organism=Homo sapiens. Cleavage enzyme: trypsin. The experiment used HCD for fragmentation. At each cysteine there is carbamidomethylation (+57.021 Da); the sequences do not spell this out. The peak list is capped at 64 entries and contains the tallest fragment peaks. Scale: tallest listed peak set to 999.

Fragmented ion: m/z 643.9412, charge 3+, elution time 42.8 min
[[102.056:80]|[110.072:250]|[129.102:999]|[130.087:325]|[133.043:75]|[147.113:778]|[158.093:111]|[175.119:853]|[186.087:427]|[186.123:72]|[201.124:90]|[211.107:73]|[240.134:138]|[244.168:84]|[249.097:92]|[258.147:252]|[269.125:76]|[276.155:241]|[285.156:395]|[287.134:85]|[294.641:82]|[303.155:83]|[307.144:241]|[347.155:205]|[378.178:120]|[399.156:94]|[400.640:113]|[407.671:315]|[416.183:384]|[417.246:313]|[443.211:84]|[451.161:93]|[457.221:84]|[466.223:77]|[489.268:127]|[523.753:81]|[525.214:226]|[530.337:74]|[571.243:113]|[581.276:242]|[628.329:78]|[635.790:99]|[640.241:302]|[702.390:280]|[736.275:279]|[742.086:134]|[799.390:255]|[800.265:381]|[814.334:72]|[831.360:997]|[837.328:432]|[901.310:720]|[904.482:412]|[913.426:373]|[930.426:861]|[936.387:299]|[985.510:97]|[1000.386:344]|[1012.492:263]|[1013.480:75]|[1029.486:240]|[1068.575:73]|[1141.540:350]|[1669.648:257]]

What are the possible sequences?
KGSSNNQDVVTCDM[Oxidation]ACK (almost certain)

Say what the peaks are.
m/z 147.113: y1+
m/z 307.144: y2+
m/z 378.178: y3+
m/z 525.214: y4+
m/z 640.241: y5+
m/z 800.265: y6+
m/z 400.640: y6++
m/z 901.310: y7+
m/z 451.161: y7++
m/z 1000.386: y8+
m/z 186.123: b2+
m/z 294.641: b6++
m/z 831.360: b8+
m/z 416.183: b8++
m/z 930.426: b9+
m/z 1029.486: b10+
m/z 129.102: y1-H2O+
m/z 130.087: y1-NH3+
m/z 736.275: y6-CH4SO+
m/z 936.387: y8-CH4SO+
m/z 571.243: b6-NH3+
m/z 814.334: b8-NH3+
m/z 407.671: b8-NH3++
m/z 201.124: int VT
m/z 133.043: Imm-C(cam)